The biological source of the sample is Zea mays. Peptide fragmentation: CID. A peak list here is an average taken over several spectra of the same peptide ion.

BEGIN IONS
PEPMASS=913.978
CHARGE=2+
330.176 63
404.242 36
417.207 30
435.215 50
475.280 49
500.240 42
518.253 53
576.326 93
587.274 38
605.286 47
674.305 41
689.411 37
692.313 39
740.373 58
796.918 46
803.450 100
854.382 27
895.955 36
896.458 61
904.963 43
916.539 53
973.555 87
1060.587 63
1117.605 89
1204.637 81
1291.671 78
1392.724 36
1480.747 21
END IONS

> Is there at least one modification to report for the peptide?
No modifications to list.

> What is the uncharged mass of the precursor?
From (m/z − 1.00728) × 2 we get 1825.941 Da.

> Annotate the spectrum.
330.176 (b3-H2O), 404.242 (y4), 417.207 (b4-H2O), 435.215 (b4), 475.280 (y5), 518.253 (b5-H2O), 576.326 (y6), 605.286 (b6-H2O), 689.411 (y7), 692.313 (b7-H2O), 740.373 (y16^2), 796.918 (y17^2), 803.450 (y8), 854.382 (b9), 904.963 (p-H2O^2), 916.539 (y9), 973.555 (y10), 1060.587 (y11), 1117.605 (y12), 1204.637 (y13), 1291.671 (y14), 1392.724 (y15)

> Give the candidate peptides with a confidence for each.
1. FSLSTSSGSGLNLTATGVK 99%

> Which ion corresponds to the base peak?
The peak at m/z 803.450 is the ion y8, which here means the last 8 residues (NLTATGVK), charge 1+.

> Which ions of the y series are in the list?
y4, y5, y6, y7, y8, y9, y10, y11, y12, y13, y14, y15, y16 and y17.

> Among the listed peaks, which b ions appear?
b4 and b9.

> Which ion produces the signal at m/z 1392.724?
At m/z 1392.724: y15, corresponding to the last 15 residues (TSSGSGLNLTATGVK), charge 1+.